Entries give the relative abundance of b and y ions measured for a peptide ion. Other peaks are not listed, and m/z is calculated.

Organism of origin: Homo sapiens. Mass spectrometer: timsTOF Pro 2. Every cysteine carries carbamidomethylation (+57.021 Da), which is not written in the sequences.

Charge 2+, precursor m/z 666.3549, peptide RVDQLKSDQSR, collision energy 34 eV
256.1768=33% <b2>
371.2037=100% <b3>
390.2096=85% <y3>
499.2623=56% <b4>
505.2365=30% <y4>
592.2686=6% <y5>
612.3464=40% <b5>
720.3635=27% <y6>
740.4413=25% <b6>
942.5003=33% <b8>
961.5062=39% <y8>
1070.5588=12% <b9>
1175.6014=27% <y10>

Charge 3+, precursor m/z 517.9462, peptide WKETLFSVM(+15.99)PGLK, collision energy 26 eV
260.1969=29% <y2>
317.2183=35% <y3>
414.2711=100% <y4>
444.2242=52% <b3>
447.7413=17% <y8^2>
504.2834=9% <y9^2>
545.2719=43% <b4>
658.3559=69% <b5>
683.3760=19% <y12^2>
747.4069=18% <y7>
892.4564=65% <b7>

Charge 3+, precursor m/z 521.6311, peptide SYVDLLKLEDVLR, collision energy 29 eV
288.2030=22% <y2>
387.2714=73% <y3>
436.7636=100% <y7^2>
465.1980=37% <b4>
493.3057=84% <y8^2>
502.2984=12% <y4>
549.8477=11% <y9^2>
607.3611=48% <y10^2>
631.3409=79% <y5>
656.8954=47% <y11^2>
744.4250=70% <y6>
872.5200=72% <y7>
985.6041=42% <y8>
1098.6881=12% <y9>
1213.7151=47% <y10>

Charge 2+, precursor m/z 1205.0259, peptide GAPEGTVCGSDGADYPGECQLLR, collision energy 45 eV
412.1827=23% <b5>
529.3456=23% <y4>
612.2988=56% <b7>
772.3294=63% <b8>
972.4931=88% <y8>
1135.5564=74% <y9>
1274.4954=100% <b14>
1437.5587=26% <b15>
1534.6115=72% <b16>